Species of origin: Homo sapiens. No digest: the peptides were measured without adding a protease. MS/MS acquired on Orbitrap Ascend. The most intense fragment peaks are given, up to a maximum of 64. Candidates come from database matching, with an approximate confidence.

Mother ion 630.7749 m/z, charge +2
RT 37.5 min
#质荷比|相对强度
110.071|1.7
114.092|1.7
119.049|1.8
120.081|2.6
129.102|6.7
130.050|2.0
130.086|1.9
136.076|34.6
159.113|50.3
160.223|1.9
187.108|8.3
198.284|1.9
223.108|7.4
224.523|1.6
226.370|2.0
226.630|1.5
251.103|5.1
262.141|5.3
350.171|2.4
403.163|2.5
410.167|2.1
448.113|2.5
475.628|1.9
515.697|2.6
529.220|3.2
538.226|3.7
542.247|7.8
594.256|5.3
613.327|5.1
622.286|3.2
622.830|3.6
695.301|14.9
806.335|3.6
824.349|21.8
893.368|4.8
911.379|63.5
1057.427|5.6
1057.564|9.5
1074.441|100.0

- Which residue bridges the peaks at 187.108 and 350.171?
  For a gap of 163.063, the match is tyrosine (Y), with residue mass 163.063.

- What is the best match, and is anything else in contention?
  SVYSETSNMDK
Certainty: confident, 99%

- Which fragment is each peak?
  262.14 y2; 594.26 y5; 695.30 y6; 824.35 y7; 911.38 y8; 1074.44 y9; 187.11 b2; 350.17 b3; 129.10 y1-H2O; 130.09 y1-NH3; 806.34 y7-H2O; 893.37 y8-H2O; 159.11 a2; 223.11 internal YS-CO; 251.10 internal YS; 136.08 Y immonium

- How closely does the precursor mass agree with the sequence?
  The error is +1.0 ppm, given a calculated m/z of 630.7743.

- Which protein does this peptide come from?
  Gamma-secretase-activating protein (GSAP, A4D1B5), residues 475 to 485.